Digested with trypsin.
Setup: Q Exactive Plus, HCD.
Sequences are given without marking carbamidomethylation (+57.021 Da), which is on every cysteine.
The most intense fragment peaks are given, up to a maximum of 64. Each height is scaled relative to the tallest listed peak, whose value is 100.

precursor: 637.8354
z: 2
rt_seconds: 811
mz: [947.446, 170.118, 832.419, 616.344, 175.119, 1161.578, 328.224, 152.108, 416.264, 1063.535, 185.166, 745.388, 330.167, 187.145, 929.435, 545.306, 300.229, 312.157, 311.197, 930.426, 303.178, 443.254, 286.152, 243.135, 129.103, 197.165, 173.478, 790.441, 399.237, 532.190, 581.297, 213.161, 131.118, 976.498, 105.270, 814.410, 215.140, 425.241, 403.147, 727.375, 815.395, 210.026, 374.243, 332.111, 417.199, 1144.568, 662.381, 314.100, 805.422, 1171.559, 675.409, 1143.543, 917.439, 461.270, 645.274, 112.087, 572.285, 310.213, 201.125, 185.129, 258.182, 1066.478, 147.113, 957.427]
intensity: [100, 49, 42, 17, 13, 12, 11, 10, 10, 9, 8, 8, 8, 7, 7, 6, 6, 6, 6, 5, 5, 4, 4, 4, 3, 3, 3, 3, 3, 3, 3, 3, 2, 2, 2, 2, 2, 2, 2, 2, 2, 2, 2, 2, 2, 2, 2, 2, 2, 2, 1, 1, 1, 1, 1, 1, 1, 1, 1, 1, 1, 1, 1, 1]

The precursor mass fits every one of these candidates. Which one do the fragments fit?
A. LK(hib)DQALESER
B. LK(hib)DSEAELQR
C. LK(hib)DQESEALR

Answer: B
Per candidate, the matched b and y ions number 7 for A, 13 for B and 7 for C.

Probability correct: 90%
Interpreted peaks: imm(R-NH3) (112.087) | y1 (175.119) | internal EL-CO (215.140) | internal EL (243.135) | y2-NH3 (286.152) | a2 (300.229) | y2 (303.178) | b2-H2O (310.213) | b2-NH3 (311.197) | internal DSE-H2O (314.100) | b2 (328.224) | b5++ (330.167) | internal DSE (332.111) | y3-NH3 (399.237) | internal DSEA (403.147) | y3 (416.264) | internal K(hib)DS (417.199) | b3-H2O (425.241) | b3 (443.254) | y4 (545.306) | y9-H2O++ (572.285) | y9++ (581.297) | y5 (616.344) | y6-H2O (727.375) | y6 (745.388) | y7-H2O (814.410) | y7-NH3 (815.395) | y7 (832.419) | y8-H2O (929.435) | y8-NH3 (930.426) | y8 (947.446) | y9 (1161.578)